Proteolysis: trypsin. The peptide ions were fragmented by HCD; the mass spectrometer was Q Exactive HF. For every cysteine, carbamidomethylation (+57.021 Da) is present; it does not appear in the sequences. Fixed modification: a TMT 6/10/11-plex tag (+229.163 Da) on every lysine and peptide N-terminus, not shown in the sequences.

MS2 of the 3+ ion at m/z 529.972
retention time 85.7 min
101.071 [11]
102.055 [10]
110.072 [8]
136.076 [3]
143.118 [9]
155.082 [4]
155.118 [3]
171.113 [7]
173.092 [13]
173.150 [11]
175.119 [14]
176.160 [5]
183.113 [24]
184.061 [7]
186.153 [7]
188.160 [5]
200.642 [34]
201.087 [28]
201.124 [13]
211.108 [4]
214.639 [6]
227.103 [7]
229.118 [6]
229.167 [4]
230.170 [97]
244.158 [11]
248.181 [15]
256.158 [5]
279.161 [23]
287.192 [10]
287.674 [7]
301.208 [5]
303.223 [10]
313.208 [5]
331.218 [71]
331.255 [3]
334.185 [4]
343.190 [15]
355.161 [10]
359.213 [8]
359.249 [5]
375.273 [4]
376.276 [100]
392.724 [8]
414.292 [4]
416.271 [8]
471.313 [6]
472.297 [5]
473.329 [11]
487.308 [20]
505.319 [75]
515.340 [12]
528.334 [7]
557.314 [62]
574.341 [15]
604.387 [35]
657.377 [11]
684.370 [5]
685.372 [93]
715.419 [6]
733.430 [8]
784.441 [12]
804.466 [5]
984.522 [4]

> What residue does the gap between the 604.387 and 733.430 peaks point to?
The separation is 129.043, consistent with glutamate (E) at residue mass 129.043.

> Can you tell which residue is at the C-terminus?
That is lysine (K).

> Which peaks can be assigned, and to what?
{"y1 +K": 376.28, "y2 +E": 505.32, "y3 +V": 604.39, "y4 +E": 733.43, "y5 +A": 804.47, "b1 +T": 331.22, "b3 +PE": 557.31, "b4 +Q": 685.37, "b5 +V": 784.44, "b7 +AE": 984.52, "y1-17": 359.25, "y2-18": 487.31, "y2-18^2+": 244.16, "y4-18": 715.42, "a1": 303.22, "a4": 657.38, "int. VA-28": 143.12, "int. VA": 171.11, "int. AE-28": 173.09, "int. AE": 201.09, "int. EV-28": 201.12, "int. EV-18": 211.11, "int. PE": 227.10, "int. EV": 229.12, "int. PEQ": 355.16, "Imm-Q": 101.07, "Imm-E": 102.06, "whole tag": 230.17}

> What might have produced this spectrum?
TPEQVAEVEK 0.99

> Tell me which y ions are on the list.
y1, y2, y3, y4 and y5.

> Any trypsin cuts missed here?
It has none.